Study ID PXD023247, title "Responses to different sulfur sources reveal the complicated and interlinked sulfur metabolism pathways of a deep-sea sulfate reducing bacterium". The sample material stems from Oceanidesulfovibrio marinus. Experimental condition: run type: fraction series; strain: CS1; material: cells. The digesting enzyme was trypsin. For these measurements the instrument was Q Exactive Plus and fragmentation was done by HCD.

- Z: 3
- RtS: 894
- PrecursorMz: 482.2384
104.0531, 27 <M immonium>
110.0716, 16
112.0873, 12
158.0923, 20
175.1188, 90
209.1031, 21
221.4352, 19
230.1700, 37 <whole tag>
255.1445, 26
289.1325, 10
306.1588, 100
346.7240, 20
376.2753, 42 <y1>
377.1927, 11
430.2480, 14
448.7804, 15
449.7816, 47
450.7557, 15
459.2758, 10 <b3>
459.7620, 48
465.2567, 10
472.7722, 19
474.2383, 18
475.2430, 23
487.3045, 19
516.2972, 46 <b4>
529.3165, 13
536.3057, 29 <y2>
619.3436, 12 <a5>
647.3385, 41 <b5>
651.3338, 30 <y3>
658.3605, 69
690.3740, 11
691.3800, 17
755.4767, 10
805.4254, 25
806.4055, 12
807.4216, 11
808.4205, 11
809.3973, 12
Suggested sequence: [+229.1629]-TGAGMM[+15.9949]DC[+57.0215]K[+229.1629] (98%)
Formula: C52[13C]8H103N13[15N]2O19S3; Calculated monoisotopic mass: 1443.6926 Da; Precursor error: +0.5 ppm; Matched intensity: 26%; Bonds covered: 6 of 8; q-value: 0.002; Protein match: Elongation factor Ts (tsf, A0A6P1ZKE4); Position in protein: 15-23; Taxon: Oceanidesulfovibrio marinus